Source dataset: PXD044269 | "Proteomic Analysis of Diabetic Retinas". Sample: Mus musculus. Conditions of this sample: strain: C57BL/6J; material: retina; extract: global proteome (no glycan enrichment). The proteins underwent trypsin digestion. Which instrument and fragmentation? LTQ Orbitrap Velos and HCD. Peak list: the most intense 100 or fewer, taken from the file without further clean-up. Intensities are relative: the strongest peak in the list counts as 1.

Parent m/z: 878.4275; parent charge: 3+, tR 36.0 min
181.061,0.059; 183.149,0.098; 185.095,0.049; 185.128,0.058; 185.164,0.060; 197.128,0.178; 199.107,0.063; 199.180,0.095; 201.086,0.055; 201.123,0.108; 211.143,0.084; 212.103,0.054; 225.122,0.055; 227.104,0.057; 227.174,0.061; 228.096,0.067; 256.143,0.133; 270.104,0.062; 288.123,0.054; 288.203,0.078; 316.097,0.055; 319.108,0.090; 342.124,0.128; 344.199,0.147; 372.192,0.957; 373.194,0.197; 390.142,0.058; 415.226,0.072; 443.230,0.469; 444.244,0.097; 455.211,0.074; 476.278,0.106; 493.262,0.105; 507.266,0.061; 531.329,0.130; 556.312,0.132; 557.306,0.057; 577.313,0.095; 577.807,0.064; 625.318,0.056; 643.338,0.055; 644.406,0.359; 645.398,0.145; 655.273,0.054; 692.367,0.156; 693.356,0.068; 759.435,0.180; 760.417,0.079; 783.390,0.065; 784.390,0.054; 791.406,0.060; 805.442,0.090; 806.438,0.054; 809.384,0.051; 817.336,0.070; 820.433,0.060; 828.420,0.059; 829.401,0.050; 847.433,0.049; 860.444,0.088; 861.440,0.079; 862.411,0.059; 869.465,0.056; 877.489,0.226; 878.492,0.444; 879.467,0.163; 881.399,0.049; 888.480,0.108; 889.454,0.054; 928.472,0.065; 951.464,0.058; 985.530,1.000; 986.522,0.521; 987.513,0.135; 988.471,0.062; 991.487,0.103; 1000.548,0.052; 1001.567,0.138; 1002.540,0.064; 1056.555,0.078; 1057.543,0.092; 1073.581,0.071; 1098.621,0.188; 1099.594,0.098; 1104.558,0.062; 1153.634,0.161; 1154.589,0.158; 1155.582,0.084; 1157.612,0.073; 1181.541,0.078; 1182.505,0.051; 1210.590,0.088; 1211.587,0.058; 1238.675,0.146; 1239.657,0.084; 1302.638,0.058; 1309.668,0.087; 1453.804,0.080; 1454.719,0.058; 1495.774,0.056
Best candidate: (pyro)-QLFALSC(cam)AAEEQGM(ox)LPEDLSGVIR [99%]
Source protein: Guanine nucleotide-binding protein G(i) subunit alpha-2 (Gnai2, P08752)
Precursor neutral mass: 2632.261 Da
Residues whose order the peaks leave open: Q1-L2, C7-M14, S20-V22, I23-R24
Fragment annotation: 985.530 is y9 | 372.192 is b3 | 443.230 is b4 | 644.406 is y6 | 373.194 is b3 M+1 | 1098.621 is y10 | 759.435 is y7 | 197.128 is a2 | 344.199 is a3 | 1238.675 is y12-CH4SO | 556.312 is b5 | 531.329 is y5 | 888.480 is y8 | 493.262 is y9^2 | 319.108 is internal-SC(cam)A | 288.203 is y2 | 455.211 is internal-LPED | 390.142 is internal-SC(cam)AA | 1495.774 is y14-CH4SO | 643.338 is b6 | 225.122 is b2